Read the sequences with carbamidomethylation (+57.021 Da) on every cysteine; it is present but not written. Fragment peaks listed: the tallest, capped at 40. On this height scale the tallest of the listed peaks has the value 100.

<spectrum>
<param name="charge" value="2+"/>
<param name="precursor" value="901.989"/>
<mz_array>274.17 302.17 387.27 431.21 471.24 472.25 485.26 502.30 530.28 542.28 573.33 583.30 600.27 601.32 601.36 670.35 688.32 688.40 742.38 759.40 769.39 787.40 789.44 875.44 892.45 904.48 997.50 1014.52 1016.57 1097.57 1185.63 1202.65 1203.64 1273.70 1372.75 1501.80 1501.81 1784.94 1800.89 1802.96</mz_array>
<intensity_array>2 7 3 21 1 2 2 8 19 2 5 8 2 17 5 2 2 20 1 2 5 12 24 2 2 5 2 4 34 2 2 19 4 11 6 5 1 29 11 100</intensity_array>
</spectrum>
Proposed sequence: SK[hydroxyisobutyryl]EVAWNLTSVDLVR (probable, 90%)
Modified residues: hydroxyisobutyrylation on K2; Share of listed intensity explained: 84%; Backbone bonds with an ion: 10 of 14
Assigned peaks: a2 274.17, b2 302.17, y3 387.27, b3 431.21, y4 502.30, b4 530.28, a5 573.33, b5-18 583.30, b5 601.32, y5 601.36, y6 688.40, a6 759.40, b6-18 769.39, b6 787.40, y7 789.44, b8-17 997.50, b8 1014.52, y9 1016.57, b9-18 1097.57, y10-17 1185.63, y10 1202.65, y11 1273.70, y12 1372.75, y13 1501.80, p 1802.96

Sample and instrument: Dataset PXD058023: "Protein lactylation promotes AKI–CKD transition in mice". The sample was obtained from Mus musculus. The digesting enzyme was trypsin. For these measurements the instrument was timsTOF Pro. Fragment m/z values are singly charged equivalents where a charge could be assigned, and as recorded otherwise.